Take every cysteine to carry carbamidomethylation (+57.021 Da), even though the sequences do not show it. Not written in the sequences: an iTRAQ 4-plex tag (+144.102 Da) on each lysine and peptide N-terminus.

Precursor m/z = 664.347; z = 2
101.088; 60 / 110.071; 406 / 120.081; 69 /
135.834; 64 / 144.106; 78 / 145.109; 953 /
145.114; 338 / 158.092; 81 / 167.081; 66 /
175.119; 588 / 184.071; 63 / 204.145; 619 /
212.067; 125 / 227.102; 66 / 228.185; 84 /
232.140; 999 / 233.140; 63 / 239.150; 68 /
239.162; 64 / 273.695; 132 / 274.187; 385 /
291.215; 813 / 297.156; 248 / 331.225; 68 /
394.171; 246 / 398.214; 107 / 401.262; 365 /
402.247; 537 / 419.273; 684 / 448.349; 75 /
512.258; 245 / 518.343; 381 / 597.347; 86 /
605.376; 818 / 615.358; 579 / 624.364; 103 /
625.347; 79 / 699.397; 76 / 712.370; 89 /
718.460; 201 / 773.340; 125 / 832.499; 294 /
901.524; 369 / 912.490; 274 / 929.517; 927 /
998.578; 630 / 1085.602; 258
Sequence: SPS[+79.9663]NISVQK, 0.99
Chemical formula: C48[13C]6H95N14[15N]2O20P
Calculated mass: 1326.6788 Da
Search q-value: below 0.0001
Protein match: IQ domain-containing protein E (Iqce, Q6PCQ0)
Protein's organism: Mus musculus
Residues the ladder does not order: P2-S3
Interpreted peaks: y_1 +K at 291.215 | y_2 +Q at 419.273 | y_3 +V at 518.343 | y_4 +S at 605.376 | y_5 +I at 718.460 | y_6 +N at 832.499 | b_1 +S at 232.140 | y_1-NH3 at 274.187 | y_2-H2O at 401.262 | y_2-NH3 at 402.247 | y_7-H3PO4 at 901.524 | y_8-H3PO4 at 998.578 | b_3-H3PO4 at 398.214 | b_4-H3PO4 at 512.258 | b_5-H3PO4 at 625.347 | b_6-H3PO4 at 712.370 | a_1 at 204.145 | p-H3PO4^2 at 615.358 | cleaved tag at 145.109

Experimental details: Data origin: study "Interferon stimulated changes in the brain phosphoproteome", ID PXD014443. Sample from Mus musculus. Conditions of this sample: material: primary astrocytes; extract: singly phosphorylated peptides; fraction: 2. Digestion protease: trypsin. Mass spectrometer used: Q Exactive.